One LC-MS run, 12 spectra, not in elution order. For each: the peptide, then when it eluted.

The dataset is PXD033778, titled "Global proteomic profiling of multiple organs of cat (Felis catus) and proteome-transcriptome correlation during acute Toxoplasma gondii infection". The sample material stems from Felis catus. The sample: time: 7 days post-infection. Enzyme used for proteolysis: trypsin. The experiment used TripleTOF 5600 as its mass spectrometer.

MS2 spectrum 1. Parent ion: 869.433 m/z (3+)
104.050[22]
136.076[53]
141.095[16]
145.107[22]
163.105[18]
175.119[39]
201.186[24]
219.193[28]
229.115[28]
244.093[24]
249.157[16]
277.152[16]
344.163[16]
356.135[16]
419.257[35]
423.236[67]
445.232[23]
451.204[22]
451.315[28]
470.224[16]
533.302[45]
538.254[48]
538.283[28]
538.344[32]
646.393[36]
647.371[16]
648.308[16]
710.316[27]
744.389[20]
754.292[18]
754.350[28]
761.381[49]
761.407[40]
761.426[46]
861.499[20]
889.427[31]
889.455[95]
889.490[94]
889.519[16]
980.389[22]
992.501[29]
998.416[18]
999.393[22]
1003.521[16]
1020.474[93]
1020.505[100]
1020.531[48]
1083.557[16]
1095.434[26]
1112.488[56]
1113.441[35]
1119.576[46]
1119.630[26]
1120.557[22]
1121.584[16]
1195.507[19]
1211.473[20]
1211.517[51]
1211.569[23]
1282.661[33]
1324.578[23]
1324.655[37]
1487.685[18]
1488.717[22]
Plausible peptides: {"[+304.2054]-NNLDQMVYIVNEDTDDFTR": "very likely, 90%"}
Ions assigned: 104.050 [immonium M]; 136.076 [immonium Y]; 175.119 [y1]; 244.093 [internal DQ]; 419.257 [b1]; 423.236 [y3]; 533.302 [b2]; 538.254 [y4]; 646.393 [b3]; 744.389 [b4-NH3]; 754.350 [y6]; 761.407 [b4]; 889.455 [b5]; 980.389 [y8-H2O]; 998.416 [y8]; 1020.505 [b6]; 1095.434 [y9-NH3]; 1119.576 [b7]; 1211.517 [y10]; 1282.661 [b8]; 1324.578 [y11]; 1487.685 [y12]
tR = 49.0 min

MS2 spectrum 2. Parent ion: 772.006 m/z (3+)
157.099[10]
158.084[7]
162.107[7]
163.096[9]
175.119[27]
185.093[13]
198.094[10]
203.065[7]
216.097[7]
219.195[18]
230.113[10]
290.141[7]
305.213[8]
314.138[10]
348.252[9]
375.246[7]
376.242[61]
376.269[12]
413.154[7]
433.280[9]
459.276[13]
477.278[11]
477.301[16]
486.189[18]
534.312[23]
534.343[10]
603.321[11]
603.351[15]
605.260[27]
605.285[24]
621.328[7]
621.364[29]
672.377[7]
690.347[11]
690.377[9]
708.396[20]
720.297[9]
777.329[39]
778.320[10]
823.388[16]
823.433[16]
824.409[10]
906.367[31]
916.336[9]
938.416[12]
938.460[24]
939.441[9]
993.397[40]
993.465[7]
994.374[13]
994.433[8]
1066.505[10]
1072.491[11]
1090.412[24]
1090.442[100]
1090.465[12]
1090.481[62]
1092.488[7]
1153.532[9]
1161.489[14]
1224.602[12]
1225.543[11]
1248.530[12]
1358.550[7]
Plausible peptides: {"[+304.2054]-ATGSSDDQSAPSEGDEWDR": "near certain, 99%"}
Ions assigned: 157.099 [internal PS-CO]; 175.119 [y1]; 185.093 [internal PS]; 216.097 [internal QS]; 290.141 [y2]; 305.213 [whole tag]; 314.138 [internal PSE]; 348.252 [a1]; 477.301 [b2]; 486.189 [internal PSEGD]; 534.312 [b3]; 603.351 [b4-H2O]; 605.260 [y4]; 621.364 [b4]; 690.377 [b5-H2O]; 708.396 [b5]; 720.297 [y5]; 777.329 [y6]; 906.367 [y7]; 938.460 [b7]; 993.397 [y8]; 1066.505 [b8]; 1090.442 [y9]; 1153.532 [b9]; 1161.489 [y10]; 1248.530 [y11]; 1358.550 [y12-H2O]
tR = 20.6 min

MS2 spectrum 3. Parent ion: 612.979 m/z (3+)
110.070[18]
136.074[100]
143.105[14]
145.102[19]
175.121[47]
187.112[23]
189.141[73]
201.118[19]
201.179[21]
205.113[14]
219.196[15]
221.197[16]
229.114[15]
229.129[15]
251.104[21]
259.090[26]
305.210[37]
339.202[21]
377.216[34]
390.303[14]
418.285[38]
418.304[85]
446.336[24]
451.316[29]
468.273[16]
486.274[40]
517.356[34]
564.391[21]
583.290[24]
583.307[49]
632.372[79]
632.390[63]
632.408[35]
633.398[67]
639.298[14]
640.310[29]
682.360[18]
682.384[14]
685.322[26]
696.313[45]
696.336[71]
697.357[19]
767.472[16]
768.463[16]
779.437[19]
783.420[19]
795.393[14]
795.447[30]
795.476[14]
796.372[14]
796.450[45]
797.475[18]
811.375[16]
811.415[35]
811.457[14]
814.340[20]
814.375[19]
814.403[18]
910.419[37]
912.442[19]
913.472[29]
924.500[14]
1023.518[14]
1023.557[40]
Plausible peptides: {"[+304.2054]-YDVEIVEEYFAR": "near certain, 99%"}
Ions assigned: 136.074 [immonium Y]; 175.121 [y1]; 229.129 [y2-NH3]; 468.273 [b1]; 583.307 [b2]; 682.360 [b3]; 685.322 [y5]; 783.420 [a4]; 796.372 [y6-H2O]; 811.415 [b4]; 814.375 [y6]; 924.500 [b5]; 1023.557 [b6]
tR = 49.6 min

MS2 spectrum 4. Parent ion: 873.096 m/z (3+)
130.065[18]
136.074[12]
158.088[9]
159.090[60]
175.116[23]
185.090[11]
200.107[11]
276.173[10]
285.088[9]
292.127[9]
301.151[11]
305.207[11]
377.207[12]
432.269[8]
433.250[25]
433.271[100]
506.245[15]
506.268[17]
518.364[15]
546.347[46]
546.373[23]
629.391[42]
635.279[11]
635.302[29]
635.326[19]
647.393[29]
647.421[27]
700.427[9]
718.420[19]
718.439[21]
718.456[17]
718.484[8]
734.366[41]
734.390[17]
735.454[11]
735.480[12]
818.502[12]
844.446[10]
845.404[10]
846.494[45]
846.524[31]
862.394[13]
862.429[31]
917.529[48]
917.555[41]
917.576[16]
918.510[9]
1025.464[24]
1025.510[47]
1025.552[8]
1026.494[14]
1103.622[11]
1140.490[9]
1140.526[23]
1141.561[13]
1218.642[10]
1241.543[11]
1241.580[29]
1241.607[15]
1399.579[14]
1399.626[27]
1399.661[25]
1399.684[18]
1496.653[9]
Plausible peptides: {"[+304.2054]-QITAQAWDGTTDYQVEETTR": "near certain, 99%"}
Ions assigned: 136.074 [immonium Y]; 159.090 [immonium W]; 175.116 [y1]; 292.127 [internal YQ]; 301.151 [internal TAQ]; 377.207 [y3]; 433.271 [b1]; 518.364 [a2]; 546.347 [b2]; 629.391 [b3-H2O]; 635.302 [y5]; 647.393 [b3]; 700.427 [b4-H2O]; 718.439 [b4]; 734.366 [y6]; 818.502 [a5]; 845.404 [y7-NH3]; 846.494 [b5]; 862.429 [y7]; 917.529 [b6]; 1025.510 [y8]; 1103.622 [b7]; 1140.526 [y9]; 1218.642 [b8]; 1241.580 [y10]; 1399.626 [y12]; 1496.653 [y13-H2O]
tR = 33.6 min

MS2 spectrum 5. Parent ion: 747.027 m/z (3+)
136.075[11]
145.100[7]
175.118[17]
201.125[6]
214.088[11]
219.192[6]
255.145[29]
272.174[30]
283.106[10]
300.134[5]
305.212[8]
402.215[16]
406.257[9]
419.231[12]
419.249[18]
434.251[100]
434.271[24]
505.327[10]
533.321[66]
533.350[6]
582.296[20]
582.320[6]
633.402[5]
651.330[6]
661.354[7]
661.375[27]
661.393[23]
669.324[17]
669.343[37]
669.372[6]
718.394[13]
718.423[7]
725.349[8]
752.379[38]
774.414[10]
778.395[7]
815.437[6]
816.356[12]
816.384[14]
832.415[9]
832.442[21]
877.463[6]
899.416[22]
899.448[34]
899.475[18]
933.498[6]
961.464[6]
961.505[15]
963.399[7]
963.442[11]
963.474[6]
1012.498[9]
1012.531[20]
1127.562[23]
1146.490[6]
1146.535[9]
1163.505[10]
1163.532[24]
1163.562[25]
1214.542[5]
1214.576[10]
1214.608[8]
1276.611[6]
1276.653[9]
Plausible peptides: {"[+304.2054]-EVQGNESDLFM[+15.9949]SYFPR": "near certain, 99%"}
Ions assigned: 136.075 [immonium Y]; 175.118 [y1]; 255.145 [y2-NH3]; 272.174 [y2]; 305.212 [whole tag]; 402.215 [y3-NH3]; 406.257 [a1]; 434.251 [b1]; 505.327 [a2]; 533.321 [b2]; 582.296 [y4]; 651.330 [y5-H2O]; 661.375 [b3]; 669.343 [y5]; 718.394 [b4]; 816.384 [y6]; 832.442 [b5]; 933.498 [a6]; 961.505 [b6]; 963.442 [y7]; 1012.531 [y8-CH4SO]; 1146.535 [b8-NH3]; 1163.562 [b8]; 1214.576 [y10-CH4SO]; 1276.653 [b9]
tR = 42.2 min

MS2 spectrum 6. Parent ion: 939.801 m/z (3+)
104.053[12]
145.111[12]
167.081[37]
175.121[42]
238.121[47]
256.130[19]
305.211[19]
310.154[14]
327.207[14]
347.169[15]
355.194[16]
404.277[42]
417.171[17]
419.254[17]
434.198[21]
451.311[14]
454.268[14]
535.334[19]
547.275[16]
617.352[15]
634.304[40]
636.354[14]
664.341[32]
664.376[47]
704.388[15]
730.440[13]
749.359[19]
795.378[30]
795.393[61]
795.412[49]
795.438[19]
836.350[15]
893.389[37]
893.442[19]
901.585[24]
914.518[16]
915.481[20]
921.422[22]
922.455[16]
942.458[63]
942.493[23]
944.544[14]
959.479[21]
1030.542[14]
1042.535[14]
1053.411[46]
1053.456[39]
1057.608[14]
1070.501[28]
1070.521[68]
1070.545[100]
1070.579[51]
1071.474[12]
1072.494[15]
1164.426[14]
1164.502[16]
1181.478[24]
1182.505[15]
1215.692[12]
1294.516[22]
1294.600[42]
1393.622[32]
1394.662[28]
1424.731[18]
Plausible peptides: {"[+304.2054]-VMEMFQPSAVVLQC[+57.0215]GSDSLSGDR": "near certain, 99%"}
Ions assigned: 104.053 [immonium M]; 175.121 [y1]; 305.211 [whole tag]; 347.169 [y3]; 355.194 [internal PSAV]; 404.277 [b1]; 417.171 [y4-NH3]; 434.198 [y4]; 547.275 [y5]; 634.304 [y6]; 636.354 [a3]; 664.376 [b3]; 795.412 [b4]; 893.389 [y9]; 942.458 [b5]; 1042.535 [a6]; 1053.411 [y10]; 1070.521 [b6]; 1181.478 [y11]; 1393.622 [y13]; 1424.731 [b10]
tR = 49.7 min

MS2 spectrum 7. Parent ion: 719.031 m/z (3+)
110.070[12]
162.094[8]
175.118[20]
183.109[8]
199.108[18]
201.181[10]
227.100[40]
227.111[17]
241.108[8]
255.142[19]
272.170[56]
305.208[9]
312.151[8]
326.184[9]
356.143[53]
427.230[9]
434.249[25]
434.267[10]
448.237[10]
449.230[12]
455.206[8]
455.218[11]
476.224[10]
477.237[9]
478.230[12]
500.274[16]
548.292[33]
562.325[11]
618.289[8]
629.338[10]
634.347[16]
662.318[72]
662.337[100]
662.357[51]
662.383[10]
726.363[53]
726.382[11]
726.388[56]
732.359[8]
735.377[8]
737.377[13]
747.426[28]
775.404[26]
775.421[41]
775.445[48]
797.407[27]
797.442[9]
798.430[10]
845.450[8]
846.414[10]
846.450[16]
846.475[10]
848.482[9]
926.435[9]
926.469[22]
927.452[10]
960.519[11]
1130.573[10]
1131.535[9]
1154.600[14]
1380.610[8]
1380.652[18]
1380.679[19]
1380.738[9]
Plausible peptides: {"[+304.2054]-ENNIPEEVEAPEVEPR": "near certain, 99%"}
Ions assigned: 175.118 [y1]; 255.142 [y2-NH3]; 272.170 [y2]; 356.143 [internal PEE]; 434.249 [b1]; 455.218 [y8-NH3^2+]; 500.274 [y4]; 548.292 [b2]; 629.338 [y5]; 634.347 [a3]; 662.337 [b3]; 726.382 [y6]; 747.426 [a4]; 775.421 [b4]; 797.407 [y7]; 926.469 [y8]; 1130.573 [b7]; 1380.652 [y12]
tR = 29.9 min

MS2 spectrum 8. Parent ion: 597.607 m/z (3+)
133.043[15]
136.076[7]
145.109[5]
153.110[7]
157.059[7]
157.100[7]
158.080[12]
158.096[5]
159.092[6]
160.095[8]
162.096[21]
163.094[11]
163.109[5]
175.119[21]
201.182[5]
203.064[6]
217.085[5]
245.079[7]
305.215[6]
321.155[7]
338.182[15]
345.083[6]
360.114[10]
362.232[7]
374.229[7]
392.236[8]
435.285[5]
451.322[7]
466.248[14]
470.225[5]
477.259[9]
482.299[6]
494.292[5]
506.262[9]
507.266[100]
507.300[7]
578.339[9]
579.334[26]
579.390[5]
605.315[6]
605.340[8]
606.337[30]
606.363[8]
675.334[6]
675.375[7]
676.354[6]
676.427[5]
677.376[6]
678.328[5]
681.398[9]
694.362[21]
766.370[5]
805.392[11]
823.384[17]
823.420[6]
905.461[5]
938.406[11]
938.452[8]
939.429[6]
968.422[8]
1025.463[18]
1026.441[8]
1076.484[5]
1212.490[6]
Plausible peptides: {"[+304.2054]-SDVC[+57.0215]SDEDLQYR": "near certain, 99%"}
Ions assigned: 133.043 [immonium C(cam)]; 136.076 [immonium Y]; 175.119 [y1]; 203.064 [internal SD]; 321.155 [y2-NH3]; 338.182 [y2]; 466.248 [y3]; 507.266 [b2]; 578.339 [a3]; 579.334 [y4]; 606.337 [b3]; 676.354 [y5-H2O]; 694.362 [y5]; 766.370 [b4]; 805.392 [y6-H2O]; 823.384 [y6]; 938.406 [y7]; 968.422 [b6]; 1025.463 [y8]; 1212.490 [b8]
tR = 23.8 min

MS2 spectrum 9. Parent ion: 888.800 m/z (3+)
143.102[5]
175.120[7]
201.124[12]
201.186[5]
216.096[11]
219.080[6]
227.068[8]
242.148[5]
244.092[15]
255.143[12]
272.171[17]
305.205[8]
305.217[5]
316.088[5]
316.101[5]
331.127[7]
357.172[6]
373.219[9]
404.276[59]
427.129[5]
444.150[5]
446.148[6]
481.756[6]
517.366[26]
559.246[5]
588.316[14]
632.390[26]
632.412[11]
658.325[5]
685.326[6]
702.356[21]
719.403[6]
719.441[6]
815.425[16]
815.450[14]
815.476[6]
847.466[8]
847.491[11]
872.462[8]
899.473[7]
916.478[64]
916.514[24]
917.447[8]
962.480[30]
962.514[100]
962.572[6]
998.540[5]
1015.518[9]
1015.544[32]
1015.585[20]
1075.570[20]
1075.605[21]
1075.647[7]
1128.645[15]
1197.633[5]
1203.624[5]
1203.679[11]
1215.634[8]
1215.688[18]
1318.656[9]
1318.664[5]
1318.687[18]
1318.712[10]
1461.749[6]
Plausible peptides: {"[+304.2054]-VLDSQDLQDMSLVTLNTNTPR": "near certain, 99%"}
Ions assigned: 175.120 [y1]; 201.124 [internal SL]; 219.080 [internal MS]; 244.092 [internal QD]; 255.143 [y2-NH3]; 272.171 [y2]; 305.217 [whole tag]; 331.127 [internal DSQ]; 373.219 [y3]; 404.276 [b1]; 517.366 [b2]; 588.316 [y5]; 632.390 [b3]; 685.326 [y6-NH3]; 702.356 [y6]; 815.425 [y7]; 847.491 [b5]; 899.473 [y8-NH3]; 916.478 [y8]; 962.514 [b6]; 998.540 [y9-NH3]; 1015.544 [y9]; 1075.605 [b7]; 1128.645 [y10]; 1215.688 [y11]; 1318.687 [b9]; 1461.749 [y13]
tR = 45.5 min

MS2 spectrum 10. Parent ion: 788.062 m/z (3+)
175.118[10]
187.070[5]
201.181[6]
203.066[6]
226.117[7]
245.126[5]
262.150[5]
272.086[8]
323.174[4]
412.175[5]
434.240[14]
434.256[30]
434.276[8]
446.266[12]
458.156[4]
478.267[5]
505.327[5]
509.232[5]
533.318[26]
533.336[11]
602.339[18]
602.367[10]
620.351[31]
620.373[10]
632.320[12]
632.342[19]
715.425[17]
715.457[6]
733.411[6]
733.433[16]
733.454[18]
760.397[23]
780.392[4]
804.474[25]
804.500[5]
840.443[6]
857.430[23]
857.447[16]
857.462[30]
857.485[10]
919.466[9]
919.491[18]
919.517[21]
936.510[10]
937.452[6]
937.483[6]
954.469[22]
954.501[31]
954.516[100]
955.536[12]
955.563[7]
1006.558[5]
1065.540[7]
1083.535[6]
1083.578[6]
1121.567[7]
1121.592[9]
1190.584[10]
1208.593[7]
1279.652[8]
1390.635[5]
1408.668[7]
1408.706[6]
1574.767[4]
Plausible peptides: {"[+304.2054]-EVSLADSDSAEPPQGEALSR": "near certain, 99%"}
Ions assigned: 175.118 [y1]; 187.070 [internal AD]; 203.066 [internal DS]; 226.117 [internal PQ]; 245.126 [y2-NH3]; 262.150 [y2]; 434.256 [b1]; 446.266 [y4]; 505.327 [a2]; 509.232 [internal PPQGE]; 533.318 [b2]; 602.339 [b3-H2O]; 620.351 [b3]; 632.342 [y6]; 715.425 [b4-H2O]; 733.433 [b4]; 760.397 [y7]; 804.474 [b5]; 857.447 [y8]; 919.491 [b6]; 937.483 [y9-NH3]; 954.501 [y9]; 1065.540 [y10-H2O]; 1083.535 [y10]; 1121.567 [b8]; 1190.584 [b9-H2O]; 1208.593 [b9]; 1279.652 [b10]; 1408.668 [b11]
tR = 28.3 min

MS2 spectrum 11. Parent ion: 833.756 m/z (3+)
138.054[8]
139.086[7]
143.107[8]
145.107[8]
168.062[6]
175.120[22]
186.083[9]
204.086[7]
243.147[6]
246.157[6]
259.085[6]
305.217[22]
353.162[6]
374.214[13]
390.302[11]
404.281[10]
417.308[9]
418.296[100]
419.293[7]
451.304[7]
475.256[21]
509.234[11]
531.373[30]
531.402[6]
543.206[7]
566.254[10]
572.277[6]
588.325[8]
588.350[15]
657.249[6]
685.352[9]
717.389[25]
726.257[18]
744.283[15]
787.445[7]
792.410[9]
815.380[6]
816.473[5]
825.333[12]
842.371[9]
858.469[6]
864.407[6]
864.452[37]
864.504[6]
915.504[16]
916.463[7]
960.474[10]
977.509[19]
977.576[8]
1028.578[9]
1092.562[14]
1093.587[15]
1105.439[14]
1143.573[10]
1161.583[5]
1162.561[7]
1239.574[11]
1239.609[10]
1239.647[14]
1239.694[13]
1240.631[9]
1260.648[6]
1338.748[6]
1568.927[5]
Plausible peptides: {"[+304.2054]-IPESGGDNSVFDIFELTGAAR": "near certain, 99%"}
Ions assigned: 175.120 [y1]; 246.157 [y2]; 374.214 [y4]; 390.302 [a1]; 418.296 [b1]; 475.256 [y5]; 543.206 [internal PESGGD]; 588.350 [y6]; 717.389 [y7]; 864.452 [y8]; 1092.562 [y10]; 1143.573 [b9-H2O]; 1161.583 [b9]; 1239.647 [y11]; 1260.648 [b10]
tR = 51.8 min

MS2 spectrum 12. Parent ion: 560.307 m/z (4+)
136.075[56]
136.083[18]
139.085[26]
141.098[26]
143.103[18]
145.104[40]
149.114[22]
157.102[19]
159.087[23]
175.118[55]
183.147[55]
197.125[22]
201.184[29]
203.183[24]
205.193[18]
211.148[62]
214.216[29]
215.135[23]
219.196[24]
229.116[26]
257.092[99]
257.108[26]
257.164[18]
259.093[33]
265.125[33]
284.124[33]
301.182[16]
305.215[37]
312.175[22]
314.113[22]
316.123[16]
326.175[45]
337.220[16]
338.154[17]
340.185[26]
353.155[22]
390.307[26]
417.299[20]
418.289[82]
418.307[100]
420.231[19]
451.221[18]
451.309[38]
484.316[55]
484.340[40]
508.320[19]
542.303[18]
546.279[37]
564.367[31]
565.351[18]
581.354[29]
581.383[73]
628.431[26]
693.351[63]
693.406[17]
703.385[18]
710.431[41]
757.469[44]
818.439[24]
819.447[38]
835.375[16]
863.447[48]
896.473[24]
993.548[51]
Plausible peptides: {"[+304.2054]-LPIEYPLDPGEEPPIVR": "near certain, 99%"}
Ions assigned: 136.075 [immonium Y]; 175.118 [y1]; 257.164 [y2-NH3]; 284.124 [internal PGE]; 340.185 [internal PIE]; 390.307 [a1]; 418.289 [b1]; 420.231 [y7^2+]; 484.316 [y4]; 546.279 [y10-NH3^2+]; 581.383 [y5]; 628.431 [b3]; 693.406 [y6-NH3]; 710.431 [y6]; 757.469 [b4]; 896.473 [y8]; 993.548 [y9]
tR = 44.7 min